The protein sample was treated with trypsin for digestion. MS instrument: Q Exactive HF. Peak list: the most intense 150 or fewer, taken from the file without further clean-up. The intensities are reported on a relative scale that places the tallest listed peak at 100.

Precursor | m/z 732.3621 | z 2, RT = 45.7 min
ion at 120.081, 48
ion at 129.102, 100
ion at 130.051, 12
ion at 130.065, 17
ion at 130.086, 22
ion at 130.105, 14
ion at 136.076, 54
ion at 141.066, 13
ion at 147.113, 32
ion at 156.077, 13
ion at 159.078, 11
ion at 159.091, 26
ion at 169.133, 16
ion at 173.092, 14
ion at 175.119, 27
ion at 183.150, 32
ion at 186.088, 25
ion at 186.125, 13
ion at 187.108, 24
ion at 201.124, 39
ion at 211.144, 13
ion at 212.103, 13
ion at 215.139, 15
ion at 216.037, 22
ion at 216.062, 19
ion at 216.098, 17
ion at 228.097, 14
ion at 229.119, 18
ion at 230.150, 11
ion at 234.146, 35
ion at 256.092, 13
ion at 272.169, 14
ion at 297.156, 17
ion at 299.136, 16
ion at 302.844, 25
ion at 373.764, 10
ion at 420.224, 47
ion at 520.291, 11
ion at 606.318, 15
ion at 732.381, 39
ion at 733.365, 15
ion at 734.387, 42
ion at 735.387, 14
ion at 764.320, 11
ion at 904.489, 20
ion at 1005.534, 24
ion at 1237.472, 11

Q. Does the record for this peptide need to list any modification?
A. No modification to report.

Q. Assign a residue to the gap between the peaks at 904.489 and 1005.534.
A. Spacing 101.045 -> threonine (T), residue mass 101.048.

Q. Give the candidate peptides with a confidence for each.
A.
1) ANGTDTGLGASVWSK (99%)

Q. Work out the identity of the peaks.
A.
ion	m/z
y1-H2O	129.10
y1-NH3	130.09
y1	147.11
W immonium	159.09
b2	186.09
int. GAS	216.10
y2	234.15
y3	420.22
y5	606.32
y7	734.39
y7 13C	735.39
y9	904.49
y10	1005.53